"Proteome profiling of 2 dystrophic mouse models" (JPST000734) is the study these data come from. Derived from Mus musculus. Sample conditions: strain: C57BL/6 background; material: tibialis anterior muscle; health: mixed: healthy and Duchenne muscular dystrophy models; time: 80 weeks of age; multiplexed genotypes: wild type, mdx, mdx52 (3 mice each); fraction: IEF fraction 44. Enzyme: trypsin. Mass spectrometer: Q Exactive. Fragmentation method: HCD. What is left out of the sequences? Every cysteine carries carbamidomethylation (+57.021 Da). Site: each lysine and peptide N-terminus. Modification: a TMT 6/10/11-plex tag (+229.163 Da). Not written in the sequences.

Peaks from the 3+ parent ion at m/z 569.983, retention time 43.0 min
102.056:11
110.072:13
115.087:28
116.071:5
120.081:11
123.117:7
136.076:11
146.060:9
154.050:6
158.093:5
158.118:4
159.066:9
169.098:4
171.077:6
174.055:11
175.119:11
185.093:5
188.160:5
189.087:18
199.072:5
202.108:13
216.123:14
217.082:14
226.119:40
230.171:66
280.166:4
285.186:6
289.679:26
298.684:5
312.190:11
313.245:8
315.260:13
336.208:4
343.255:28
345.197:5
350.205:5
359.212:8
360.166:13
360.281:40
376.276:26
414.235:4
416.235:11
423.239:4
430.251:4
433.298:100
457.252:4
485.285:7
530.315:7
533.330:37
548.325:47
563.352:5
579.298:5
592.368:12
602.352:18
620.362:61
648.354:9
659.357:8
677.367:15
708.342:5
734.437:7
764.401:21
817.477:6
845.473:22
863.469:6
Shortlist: {"LW(+3.99)SPQVSEDGK": 0.90}
Molecular formula: C70[13C]8H124N16[15N]2O24 | Calculated mass: 1706.9245 Da | Share of listed intensity explained: 61% | Bond coverage: 9 of 10 | From protein: PDZ and LIM domain protein 3 (Pdlim3, O70209) | Protein positions: 87-97 | Organism: Mus musculus | Measured neutral mass: 1706.927 Da
Matched peaks:
immonium E 102.056
int. SP 185.093
int. SE-CO 189.087
int. SE-H2O 199.072
int. SE 217.082
int. PQ 226.119
cleaved tag 230.171
a1 315.260
b1 343.255
y1 376.276
y2 433.298
y3-H2O 530.315
b2 533.330
y3 548.325
a3 592.368
b3-H2O 602.352
b3 620.362
y4-H2O 659.357
y4 677.367
y5 764.401
a5 817.477
b5 845.473
y6 863.469